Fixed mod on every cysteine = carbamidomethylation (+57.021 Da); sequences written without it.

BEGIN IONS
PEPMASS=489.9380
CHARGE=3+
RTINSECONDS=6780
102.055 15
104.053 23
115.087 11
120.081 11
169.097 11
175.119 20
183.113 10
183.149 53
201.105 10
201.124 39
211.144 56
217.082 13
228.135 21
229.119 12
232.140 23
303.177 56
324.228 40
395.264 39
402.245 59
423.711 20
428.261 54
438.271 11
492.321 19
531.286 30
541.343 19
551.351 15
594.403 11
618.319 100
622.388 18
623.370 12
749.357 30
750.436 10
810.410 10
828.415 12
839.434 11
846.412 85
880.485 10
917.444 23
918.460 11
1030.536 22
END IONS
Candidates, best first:
1. GGLPLLAPMSEVAGR - confident, 99%
PTMs: none | Elemental formula: C64H110N18O19S | Calculated mass: 1466.7915 Da | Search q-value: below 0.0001 | Measured neutral mass: 1466.792 Da | Residues whose order the peaks leave open: G1-L3, P4-L5
Marked peaks:
102.06  immonium E
104.05  immonium M
169.10  internal AP
175.12  y1
183.15  internal LP-CO
201.12  internal EV-CO
211.14  internal LP
217.08  internal SE
228.14  b3
229.12  internal EV
232.14  y2
303.18  y3
324.23  internal LPL
395.26  internal PLLA
402.25  y4
423.71  y8^2+
438.27  b5
492.32  internal PLLAP
531.29  y5
551.35  b6
618.32  y6
622.39  b7
749.36  y7
846.41  y8
917.44  y9
1030.54  y10

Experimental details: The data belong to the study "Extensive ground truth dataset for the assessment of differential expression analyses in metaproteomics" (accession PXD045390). The proteins were cleaved with trypsin. Fragmentation: HCD; instrument: Orbitrap Exploris 480.